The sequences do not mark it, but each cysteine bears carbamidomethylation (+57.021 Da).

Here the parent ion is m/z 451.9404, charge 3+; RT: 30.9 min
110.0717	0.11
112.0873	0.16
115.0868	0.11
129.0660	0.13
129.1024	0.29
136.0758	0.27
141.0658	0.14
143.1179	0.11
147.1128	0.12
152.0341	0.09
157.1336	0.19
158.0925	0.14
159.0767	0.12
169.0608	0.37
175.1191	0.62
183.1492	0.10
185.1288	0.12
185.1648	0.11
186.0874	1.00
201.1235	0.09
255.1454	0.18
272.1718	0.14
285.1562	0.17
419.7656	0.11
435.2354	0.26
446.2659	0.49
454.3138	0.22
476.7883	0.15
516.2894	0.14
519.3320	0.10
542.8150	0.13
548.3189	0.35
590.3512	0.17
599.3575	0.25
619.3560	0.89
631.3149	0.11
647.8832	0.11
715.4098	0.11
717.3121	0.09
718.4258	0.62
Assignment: RILAIRDNLNR, probability 99%
Modified residues: none
Formula: C57H104N22O16
Share of listed intensity explained: 29%
Measured neutral mass: 1352.799 Da
Order not fixed by the main ion series: L3-A4, I5-R6, L9-N10
Interpreted peaks:
y1 175.1191
y4 516.2894
y5 631.3149
y9^2 542.8150
y10^2 599.3575
b4 454.3138
b7^2 419.7656
b8^2 476.7883
b10^2 590.3512
y1-17 158.0925
parent-17^3 446.2659
R-17 immonium 112.0873
Probably mixed in: GQVAIYPR (2+, m/z 452.26): b2 186.0874, y2 272.1718, b3 285.1562, y3 435.2354, y4 548.3189, y5 619.3560, y6 718.4258

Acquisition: The analysed material came from Moorella thermoacetica ATCC 39073. Recorded for this sample: strain: ATCC 39073; material: spores; treatment: sporulation at 55 °C; medium: meat liver agar; extract: total spore protein extract. Proteins were subjected to digestion with trypsin. Acquisition details: instrument Exactive Plus, fragmentation HCD.